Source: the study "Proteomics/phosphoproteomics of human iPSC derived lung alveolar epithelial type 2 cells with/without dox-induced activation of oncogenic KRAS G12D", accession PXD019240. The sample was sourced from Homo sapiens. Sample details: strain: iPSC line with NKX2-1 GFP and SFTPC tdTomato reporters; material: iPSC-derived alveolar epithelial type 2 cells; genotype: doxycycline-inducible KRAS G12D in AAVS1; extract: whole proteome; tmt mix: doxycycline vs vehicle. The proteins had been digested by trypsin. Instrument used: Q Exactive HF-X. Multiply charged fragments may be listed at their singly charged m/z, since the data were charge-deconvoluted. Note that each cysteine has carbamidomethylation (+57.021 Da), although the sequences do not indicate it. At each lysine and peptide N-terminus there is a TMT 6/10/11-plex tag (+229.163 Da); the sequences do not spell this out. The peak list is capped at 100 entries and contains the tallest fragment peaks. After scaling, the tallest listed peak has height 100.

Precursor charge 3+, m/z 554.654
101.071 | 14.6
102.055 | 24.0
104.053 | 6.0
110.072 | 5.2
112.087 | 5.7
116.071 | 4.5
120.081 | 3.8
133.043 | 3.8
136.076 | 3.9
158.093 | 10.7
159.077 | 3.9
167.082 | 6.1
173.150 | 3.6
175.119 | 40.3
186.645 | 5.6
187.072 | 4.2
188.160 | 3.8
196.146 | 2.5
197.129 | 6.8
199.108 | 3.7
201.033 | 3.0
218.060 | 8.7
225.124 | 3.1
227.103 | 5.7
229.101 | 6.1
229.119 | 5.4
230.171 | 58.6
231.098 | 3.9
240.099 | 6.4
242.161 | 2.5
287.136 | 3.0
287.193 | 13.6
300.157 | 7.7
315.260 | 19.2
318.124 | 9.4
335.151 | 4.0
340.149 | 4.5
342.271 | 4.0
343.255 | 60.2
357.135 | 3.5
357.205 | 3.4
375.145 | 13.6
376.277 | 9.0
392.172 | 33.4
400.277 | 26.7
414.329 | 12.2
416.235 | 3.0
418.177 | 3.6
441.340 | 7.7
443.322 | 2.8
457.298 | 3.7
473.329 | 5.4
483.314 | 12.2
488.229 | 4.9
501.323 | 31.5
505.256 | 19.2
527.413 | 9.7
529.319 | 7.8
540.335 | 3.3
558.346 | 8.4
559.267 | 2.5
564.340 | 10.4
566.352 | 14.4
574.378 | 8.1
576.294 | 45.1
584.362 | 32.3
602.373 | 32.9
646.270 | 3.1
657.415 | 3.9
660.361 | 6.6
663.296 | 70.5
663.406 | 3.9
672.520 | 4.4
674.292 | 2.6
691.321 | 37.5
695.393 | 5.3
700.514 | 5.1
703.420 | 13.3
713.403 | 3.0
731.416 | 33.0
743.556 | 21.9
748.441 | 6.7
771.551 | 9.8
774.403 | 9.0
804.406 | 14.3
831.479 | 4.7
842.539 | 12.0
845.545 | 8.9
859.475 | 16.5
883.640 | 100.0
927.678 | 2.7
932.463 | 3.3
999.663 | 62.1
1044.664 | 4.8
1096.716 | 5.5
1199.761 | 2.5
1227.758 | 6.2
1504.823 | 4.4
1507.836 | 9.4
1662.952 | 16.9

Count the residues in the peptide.
The peptide has 10 residues.

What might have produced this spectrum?
LKALDPMMER (very high, 99%)

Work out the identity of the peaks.
102.055 (immonium E), 104.053 (immonium M), 112.087 (immonium R-NH3), 158.093 (y1-NH3), 175.119 (y1), 230.171 (intact tag), 287.136 (y2-NH3), 300.157 (ALD internal), 315.260 (a1), 343.255 (b1), 418.177 (y3-NH3), 646.270 (y5-NH3), 657.415 (KALD internal), 660.361 (y9²⁺), 663.296 (y5), 672.520 (a2), 700.514 (b2), 743.556 (a3), 771.551 (b3), 831.479 (prec²⁺), 999.663 (b5), 1096.716 (b6), 1199.761 (a7), 1227.758 (b7)